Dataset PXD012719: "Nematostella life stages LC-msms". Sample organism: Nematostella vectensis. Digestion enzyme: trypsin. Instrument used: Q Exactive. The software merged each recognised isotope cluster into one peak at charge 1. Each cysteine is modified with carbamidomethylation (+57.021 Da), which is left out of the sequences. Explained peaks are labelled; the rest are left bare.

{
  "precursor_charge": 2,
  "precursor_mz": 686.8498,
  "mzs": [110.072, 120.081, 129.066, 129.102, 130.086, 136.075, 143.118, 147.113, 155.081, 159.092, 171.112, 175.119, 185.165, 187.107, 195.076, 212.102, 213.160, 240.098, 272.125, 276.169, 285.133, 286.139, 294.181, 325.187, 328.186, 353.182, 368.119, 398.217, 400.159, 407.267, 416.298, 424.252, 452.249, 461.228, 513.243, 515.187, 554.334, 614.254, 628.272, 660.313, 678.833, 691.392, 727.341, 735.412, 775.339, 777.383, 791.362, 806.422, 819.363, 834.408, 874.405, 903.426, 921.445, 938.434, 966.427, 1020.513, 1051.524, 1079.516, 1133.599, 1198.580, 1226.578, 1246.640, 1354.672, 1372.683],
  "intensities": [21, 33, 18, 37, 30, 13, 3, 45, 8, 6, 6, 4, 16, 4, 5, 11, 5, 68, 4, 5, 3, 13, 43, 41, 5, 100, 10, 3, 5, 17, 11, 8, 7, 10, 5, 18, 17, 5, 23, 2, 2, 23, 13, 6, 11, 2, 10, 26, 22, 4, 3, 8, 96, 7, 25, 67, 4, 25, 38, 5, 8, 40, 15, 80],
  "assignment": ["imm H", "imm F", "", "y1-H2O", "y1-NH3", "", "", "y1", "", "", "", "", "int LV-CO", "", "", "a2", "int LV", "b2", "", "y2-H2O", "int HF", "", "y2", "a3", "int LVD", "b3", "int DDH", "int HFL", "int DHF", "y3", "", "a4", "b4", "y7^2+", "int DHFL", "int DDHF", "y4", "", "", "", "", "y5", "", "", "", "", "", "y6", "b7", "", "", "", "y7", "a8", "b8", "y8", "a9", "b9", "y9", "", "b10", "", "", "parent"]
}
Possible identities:
1. [Gln->pyro-Glu]-QQLVDDHFLFK, near certain
Modifications: cyclisation to pyroglutamate on the N-terminus
Calculated mass: 1371.6823 Da
Explained intensity: 80%
Bonds covered: 9 of 10